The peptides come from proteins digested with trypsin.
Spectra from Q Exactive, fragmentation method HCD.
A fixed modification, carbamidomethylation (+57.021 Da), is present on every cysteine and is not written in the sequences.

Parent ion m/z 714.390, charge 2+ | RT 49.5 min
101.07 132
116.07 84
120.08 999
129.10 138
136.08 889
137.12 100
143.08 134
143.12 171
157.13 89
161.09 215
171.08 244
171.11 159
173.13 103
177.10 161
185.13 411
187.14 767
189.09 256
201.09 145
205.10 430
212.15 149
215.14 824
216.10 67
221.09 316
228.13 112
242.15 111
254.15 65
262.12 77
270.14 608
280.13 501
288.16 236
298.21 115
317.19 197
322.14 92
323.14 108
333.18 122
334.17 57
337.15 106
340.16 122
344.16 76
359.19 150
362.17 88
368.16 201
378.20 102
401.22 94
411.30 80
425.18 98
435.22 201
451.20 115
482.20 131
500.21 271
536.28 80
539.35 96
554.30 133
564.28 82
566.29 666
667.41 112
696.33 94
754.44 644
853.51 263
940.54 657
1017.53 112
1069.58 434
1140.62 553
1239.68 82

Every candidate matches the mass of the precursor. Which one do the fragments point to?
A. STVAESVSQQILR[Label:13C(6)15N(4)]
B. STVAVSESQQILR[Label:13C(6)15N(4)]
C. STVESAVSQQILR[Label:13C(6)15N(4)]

A, which is STVAESVSQQILR[Label:13C(6)15N(4)]. b and y ion matches: 14 for A, 12 for B and 11 for C.

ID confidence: very strong
Marked peaks: 101.07 imm(Q), 161.09 a2, 171.08 b2-18, 185.13 y1, 189.09 b2, 270.14 b3-18, 288.16 b3, 298.21 y2, 344.16 internal SQQ, 359.19 b4, 411.30 y3, 539.35 y4, 667.41 y5, 754.44 y6, 853.51 y7, 940.54 y8, 1069.58 y9, 1140.62 y10, 1239.68 y11